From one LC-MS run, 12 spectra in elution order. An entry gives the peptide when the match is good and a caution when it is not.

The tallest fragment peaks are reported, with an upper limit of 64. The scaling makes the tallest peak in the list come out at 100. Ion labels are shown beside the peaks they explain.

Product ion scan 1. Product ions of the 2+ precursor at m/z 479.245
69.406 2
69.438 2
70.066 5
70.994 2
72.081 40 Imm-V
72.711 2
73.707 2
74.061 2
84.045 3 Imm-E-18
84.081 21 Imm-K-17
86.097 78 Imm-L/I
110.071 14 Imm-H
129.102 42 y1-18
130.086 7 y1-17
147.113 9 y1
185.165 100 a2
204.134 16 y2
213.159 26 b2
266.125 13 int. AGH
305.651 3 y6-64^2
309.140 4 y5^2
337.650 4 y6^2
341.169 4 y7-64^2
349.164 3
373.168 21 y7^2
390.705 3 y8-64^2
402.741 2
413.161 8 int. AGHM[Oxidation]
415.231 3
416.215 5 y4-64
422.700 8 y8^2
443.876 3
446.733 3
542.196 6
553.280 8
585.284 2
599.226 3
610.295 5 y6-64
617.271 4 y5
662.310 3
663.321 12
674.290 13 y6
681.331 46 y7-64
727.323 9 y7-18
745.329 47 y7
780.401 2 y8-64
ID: LVAGHM[Oxidation]EGK, 0.99
PTMs: oxidation on M6
Chemical formula: C40H68N12O13S
Share of listed intensity explained: 90%
From protein: PDP (MEDL_41811, A0A8S3TES0)
Location: 78-86
Species: Mytilus edulis
Measured neutral mass: 956.475 Da
Order not fixed by the main ion series: H5-E7

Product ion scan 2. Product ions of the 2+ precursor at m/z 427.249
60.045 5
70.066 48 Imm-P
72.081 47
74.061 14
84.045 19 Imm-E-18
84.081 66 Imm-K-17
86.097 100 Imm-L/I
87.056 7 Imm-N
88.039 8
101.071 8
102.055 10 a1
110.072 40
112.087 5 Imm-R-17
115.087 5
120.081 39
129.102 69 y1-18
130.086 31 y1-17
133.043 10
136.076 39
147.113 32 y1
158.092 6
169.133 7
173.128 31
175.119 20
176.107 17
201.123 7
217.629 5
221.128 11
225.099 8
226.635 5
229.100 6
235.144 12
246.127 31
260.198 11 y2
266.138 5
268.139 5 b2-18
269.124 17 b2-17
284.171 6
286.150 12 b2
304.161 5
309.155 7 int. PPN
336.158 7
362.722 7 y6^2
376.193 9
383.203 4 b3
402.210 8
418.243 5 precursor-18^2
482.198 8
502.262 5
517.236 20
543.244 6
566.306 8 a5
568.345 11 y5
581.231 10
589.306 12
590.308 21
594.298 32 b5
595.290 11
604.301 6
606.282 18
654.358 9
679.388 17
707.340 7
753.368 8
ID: ERPPNLK, 0.70
Measured neutral mass: 852.483 Da

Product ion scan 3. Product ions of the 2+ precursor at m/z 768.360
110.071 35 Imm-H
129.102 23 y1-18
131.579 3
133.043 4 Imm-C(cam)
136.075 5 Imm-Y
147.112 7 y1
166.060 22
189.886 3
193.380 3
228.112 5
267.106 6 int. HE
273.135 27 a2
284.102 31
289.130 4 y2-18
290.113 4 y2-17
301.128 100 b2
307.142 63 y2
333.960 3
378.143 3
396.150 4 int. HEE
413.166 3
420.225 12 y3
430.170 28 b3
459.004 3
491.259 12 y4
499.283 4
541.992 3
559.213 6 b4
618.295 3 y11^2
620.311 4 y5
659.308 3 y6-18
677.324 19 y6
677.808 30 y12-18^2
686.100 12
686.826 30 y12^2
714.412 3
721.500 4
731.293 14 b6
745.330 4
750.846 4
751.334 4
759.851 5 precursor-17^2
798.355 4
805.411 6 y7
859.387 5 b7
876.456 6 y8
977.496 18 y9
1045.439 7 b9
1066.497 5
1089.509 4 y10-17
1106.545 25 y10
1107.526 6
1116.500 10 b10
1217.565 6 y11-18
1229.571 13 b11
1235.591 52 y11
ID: YHEETAKGEAIC[Carbamidomethyl]K, 0.99
PTMs: carbamidomethylation on C12
Chemical formula: C65H102N18O23S
Share of listed intensity explained: 82%
From protein: UspA domain-containing protein (MEDL_60916, A0A8S3UYX3)
Location: 70-82
Species: Mytilus edulis
Measured neutral mass: 1534.705 Da
Order not fixed by the main ion series: none

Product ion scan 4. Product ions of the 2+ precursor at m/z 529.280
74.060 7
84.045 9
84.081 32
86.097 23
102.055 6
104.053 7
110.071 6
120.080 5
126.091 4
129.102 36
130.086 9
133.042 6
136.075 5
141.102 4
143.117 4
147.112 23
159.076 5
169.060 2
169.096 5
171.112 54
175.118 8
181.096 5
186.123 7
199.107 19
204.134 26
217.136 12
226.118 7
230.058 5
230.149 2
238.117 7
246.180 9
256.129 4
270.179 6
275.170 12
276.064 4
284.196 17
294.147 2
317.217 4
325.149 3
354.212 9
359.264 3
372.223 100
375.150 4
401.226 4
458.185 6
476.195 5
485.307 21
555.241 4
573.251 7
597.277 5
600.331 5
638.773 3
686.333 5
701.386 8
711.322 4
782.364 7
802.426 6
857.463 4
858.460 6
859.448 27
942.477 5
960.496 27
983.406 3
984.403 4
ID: not identified
Measured neutral mass: 1056.545 Da

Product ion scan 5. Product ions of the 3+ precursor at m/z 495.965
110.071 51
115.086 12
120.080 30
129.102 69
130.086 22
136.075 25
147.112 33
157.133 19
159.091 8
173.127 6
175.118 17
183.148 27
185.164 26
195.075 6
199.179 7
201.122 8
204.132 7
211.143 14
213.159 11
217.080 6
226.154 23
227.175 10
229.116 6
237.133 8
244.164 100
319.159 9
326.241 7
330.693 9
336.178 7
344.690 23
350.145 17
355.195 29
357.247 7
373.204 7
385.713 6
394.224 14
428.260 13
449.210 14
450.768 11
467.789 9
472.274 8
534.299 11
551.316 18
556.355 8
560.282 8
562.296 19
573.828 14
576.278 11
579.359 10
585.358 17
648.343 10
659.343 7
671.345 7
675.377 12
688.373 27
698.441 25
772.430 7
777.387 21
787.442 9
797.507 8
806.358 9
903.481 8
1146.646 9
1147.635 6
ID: unknown
Measured neutral mass: 1484.873 Da

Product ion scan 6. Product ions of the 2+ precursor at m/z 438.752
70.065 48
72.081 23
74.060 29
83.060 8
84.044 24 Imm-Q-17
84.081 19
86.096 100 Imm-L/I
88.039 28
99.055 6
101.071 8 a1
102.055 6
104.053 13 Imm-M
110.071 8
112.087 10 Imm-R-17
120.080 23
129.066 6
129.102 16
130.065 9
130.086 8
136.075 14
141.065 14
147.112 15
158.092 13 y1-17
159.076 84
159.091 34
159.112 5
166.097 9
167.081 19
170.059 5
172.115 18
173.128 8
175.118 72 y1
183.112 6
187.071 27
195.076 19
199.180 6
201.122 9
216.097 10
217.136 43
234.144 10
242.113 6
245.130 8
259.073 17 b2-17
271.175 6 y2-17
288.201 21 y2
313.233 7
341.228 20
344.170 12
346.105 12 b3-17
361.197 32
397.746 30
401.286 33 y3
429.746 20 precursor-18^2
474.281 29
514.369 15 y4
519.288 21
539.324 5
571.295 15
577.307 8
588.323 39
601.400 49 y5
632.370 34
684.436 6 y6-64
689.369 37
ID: QM[Oxidation]SLLLR, 0.90
PTMs: oxidation on M2
Chemical formula: C37H69N11O11S
Share of listed intensity explained: 32%
Measured neutral mass: 875.489 Da
Order not fixed by the main ion series: Q1-M2

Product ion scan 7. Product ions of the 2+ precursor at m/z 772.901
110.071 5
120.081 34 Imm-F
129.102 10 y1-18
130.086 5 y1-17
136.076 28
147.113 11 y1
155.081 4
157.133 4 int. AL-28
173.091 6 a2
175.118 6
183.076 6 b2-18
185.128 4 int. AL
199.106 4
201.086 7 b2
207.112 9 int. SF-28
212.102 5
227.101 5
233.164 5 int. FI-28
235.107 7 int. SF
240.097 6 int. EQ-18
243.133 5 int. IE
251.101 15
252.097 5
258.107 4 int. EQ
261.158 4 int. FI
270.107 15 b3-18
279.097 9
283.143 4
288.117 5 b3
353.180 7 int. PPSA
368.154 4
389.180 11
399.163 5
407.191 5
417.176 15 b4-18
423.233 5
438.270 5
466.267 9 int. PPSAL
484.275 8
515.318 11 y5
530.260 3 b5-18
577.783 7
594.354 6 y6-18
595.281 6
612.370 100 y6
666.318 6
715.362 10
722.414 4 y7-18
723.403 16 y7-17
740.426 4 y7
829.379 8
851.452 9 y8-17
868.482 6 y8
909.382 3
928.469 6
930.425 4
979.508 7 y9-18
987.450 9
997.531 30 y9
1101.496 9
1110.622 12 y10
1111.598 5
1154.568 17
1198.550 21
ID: EASFIEQQPPSALK, 0.99
PTMs: none
Chemical formula: C69H109N17O23
Share of listed intensity explained: 61%
Measured neutral mass: 1543.787 Da
Order not fixed by the main ion series: E1-A2, P10-L13

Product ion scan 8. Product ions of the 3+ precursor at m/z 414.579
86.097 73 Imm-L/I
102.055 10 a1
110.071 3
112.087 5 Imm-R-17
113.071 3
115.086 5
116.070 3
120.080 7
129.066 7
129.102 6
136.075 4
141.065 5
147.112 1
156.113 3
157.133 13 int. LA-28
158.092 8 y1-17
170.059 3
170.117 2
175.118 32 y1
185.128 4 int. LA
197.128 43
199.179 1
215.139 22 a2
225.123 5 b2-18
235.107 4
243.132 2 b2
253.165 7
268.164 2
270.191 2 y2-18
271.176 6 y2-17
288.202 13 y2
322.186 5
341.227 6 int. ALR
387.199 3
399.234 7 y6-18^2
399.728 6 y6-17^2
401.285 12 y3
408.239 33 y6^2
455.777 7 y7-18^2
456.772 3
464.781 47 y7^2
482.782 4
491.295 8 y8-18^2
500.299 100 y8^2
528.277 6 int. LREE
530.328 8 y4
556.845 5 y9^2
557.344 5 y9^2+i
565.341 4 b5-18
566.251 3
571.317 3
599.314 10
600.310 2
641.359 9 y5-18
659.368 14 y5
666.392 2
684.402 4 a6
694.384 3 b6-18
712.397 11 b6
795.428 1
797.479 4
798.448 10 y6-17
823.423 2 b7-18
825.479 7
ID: ELALREELIR, 0.99
PTMs: none
Chemical formula: C54H96N16O17
Share of listed intensity explained: 76%
From protein: Spectrin beta chain (MEDL_33066, A0A8S3SNE2)
Location: 355-364
Species: Mytilus edulis
Measured neutral mass: 1240.715 Da
Order not fixed by the main ion series: none

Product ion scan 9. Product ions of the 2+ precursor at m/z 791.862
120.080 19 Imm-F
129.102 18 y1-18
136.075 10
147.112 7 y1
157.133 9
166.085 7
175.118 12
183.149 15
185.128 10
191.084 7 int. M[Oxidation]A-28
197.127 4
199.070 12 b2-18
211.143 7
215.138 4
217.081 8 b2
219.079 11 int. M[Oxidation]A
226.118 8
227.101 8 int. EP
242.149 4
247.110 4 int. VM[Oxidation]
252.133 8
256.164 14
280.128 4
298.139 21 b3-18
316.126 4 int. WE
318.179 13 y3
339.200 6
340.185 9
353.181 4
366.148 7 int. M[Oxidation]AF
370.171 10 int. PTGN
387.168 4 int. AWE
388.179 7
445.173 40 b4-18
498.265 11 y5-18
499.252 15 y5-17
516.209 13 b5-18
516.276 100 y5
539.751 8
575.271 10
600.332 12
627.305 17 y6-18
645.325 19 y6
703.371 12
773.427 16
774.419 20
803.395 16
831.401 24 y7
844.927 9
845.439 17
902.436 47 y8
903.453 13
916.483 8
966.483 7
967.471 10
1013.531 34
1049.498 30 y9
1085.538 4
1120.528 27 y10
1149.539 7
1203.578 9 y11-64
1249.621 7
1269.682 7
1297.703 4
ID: ESVM[Oxidation]AFAWEPTGNK, 0.99
PTMs: oxidation on M4
Chemical formula: C70H103N17O23S
Share of listed intensity explained: 58%
Measured neutral mass: 1581.709 Da
Order not fixed by the main ion series: E1-S2, V3-M4, P10-T11, G12-N13

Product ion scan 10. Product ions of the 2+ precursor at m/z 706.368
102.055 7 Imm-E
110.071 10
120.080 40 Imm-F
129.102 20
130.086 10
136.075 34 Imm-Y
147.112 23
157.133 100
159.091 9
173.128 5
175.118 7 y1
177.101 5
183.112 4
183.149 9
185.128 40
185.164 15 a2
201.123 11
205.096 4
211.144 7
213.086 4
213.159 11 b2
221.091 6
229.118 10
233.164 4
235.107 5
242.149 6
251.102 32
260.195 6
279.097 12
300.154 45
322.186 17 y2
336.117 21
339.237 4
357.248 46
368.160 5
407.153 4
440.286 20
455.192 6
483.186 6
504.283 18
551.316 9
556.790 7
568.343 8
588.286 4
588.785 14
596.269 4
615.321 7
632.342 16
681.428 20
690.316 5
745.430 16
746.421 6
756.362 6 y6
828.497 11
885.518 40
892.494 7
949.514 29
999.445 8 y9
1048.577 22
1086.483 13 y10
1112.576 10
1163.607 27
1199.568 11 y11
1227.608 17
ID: LVLSGGEGYVDFR, 0.75
Measured neutral mass: 1410.721 Da

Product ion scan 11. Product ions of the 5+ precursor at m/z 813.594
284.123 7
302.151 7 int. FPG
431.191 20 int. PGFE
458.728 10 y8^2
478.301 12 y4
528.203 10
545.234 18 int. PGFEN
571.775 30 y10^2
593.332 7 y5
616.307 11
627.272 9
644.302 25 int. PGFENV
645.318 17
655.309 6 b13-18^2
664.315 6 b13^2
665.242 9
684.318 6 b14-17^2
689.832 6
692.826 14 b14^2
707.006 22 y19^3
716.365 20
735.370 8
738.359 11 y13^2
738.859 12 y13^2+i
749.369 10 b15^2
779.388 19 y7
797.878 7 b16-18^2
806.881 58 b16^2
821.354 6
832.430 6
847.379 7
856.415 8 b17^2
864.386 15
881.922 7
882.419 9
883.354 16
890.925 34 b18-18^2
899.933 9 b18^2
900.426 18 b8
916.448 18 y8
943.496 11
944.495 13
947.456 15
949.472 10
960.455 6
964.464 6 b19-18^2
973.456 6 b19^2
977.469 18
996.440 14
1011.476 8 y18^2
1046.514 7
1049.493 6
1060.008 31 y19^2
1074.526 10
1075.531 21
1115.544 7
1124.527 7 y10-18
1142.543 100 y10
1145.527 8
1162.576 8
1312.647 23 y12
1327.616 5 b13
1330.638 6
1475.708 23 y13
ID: SFTDSKPHGPSSVGLDVSFPGFENVYGIPEHADDFALK, 0.90
PTMs: none
Chemical formula: C185H267N45O59
Share of listed intensity explained: 65%
From protein: Glucosidase II subunit alpha (MEDL_10364, A0A8S3QER1)
Location: 207-244
Species: Mytilus edulis
Measured neutral mass: 4062.934 Da
Order not fixed by the main ion series: S1-H8, G9-V13, G21-V25, G27-I28, P29-E30, A32-D33, F35-K38

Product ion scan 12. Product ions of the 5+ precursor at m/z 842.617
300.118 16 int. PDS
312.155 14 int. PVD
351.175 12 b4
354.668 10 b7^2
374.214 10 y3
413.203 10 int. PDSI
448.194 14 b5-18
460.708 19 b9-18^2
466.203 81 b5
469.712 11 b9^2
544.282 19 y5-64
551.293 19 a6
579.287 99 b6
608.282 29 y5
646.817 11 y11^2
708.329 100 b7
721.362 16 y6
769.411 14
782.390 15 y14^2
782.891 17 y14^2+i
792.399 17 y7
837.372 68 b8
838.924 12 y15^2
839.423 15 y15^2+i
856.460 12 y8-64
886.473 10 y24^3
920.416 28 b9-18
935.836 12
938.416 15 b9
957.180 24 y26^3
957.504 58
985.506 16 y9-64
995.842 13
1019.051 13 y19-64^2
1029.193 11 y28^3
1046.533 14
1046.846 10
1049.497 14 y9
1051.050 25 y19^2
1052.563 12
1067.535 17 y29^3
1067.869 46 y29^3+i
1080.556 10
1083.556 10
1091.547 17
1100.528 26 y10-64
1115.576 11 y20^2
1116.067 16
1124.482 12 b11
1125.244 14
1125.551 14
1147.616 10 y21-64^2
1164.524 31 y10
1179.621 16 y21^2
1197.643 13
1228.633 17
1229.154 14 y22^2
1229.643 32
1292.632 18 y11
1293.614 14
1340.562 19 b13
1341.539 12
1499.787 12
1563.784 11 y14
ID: HGGVDIEETADTDPDSIVKEPVDILTGIKDEQALSM[Oxidation]AQR, 0.99
PTMs: oxidation on M36
Chemical formula: C177H290N48O68S
Share of listed intensity explained: 77%
From protein: Succinate--CoA ligase [GDP-forming] subunit beta, mitochondrial (MEDL_56265, A0A8S3UPA7)
Location: 167-205
Species: Mytilus edulis
Measured neutral mass: 4208.049 Da
Order not fixed by the main ion series: H1-V4, T12-D13, P14-D15, S16-I17, P21-I24, T26-I28, E31-Q32, S35-M36, A37-R39

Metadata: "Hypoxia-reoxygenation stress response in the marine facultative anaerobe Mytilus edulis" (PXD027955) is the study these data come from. Material from Mytilus edulis was analysed. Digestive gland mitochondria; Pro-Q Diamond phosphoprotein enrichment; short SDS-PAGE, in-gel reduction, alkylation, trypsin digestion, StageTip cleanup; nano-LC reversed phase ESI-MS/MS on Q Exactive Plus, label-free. Conditions of this sample: material: digestive gland mitochondria; extract: phosphoprotein enrichment; treatment: normoxic control. The sample was digested using trypsin.